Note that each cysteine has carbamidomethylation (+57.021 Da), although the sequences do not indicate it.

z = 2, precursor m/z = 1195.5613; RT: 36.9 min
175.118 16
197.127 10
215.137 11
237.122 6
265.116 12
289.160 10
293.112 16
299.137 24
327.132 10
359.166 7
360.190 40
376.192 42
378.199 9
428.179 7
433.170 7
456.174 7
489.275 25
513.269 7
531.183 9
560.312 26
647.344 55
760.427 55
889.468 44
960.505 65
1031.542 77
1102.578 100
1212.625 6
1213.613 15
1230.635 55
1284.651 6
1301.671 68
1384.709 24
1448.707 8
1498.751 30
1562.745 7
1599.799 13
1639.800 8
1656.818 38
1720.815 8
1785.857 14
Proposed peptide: LTYYEGTNM(+15.99)AQAAAELSALSNR
ID confidence: secure
Alternative assignments: none in contention
Elemental formula: C101H160N28O37S | Precursor mass error: -5.8 ppm | Share of listed intensity explained: 97% | Bonds covered: 18 of 21 | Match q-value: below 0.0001 | Protein: Acriflavin resistance protein (Fjoh_4285, A5FBY4) | Protein positions: 93-114 | Measured neutral mass: 2389.108 Da | Stretches of unproven order: L1-T2, Y4-E5, G6-T7
Fragment assignments: 175.118 = y1+; 289.160 = y2+; 376.192 = y3+; 489.275 = y4+; 560.312 = y5+; 647.344 = y6+; 760.427 = y7+; 889.468 = y8+; 960.505 = y9+; 1031.542 = y10+; 1102.578 = y11+; 1230.635 = y12+; 1301.671 = y13+; 1448.707 = y14+; 1562.745 = y15+; 1720.815 = y17+; 215.137 = b2+; 378.199 = b3+; 359.166 = y3-NH3+; 1212.625 = y12-H2O+; 1213.613 = y12-NH3+; 1284.651 = y13-NH3+; 1384.709 = y14-CH4SO+; 1498.751 = y15-CH4SO+; 1599.799 = y16-CH4SO+; 1656.818 = y17-CH4SO+; 1785.857 = y18-CH4SO+; 197.127 = b2-H2O+; 360.190 = b3-H2O+; 237.122 = int. TY-CO; 265.116 = int. TY; 293.112 = int. YE; 299.137 = int. YY-CO; 327.132 = int. YY; 428.179 = int. TYY; 456.174 = int. YYE

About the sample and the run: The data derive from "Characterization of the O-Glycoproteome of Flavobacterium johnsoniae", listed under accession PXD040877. The sample material stems from Flavobacterium johnsoniae UW101. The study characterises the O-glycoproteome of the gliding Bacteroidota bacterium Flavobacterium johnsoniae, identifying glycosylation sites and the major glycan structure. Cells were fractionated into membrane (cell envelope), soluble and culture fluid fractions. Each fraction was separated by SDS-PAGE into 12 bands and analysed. Recorded for this sample: strain: UW101; material: soluble fraction; extract: SDS-PAGE gel bands, trypsin digest. Digestion protease: trypsin. Tandem mass spectra were obtained on Orbitrap Fusion Lumos.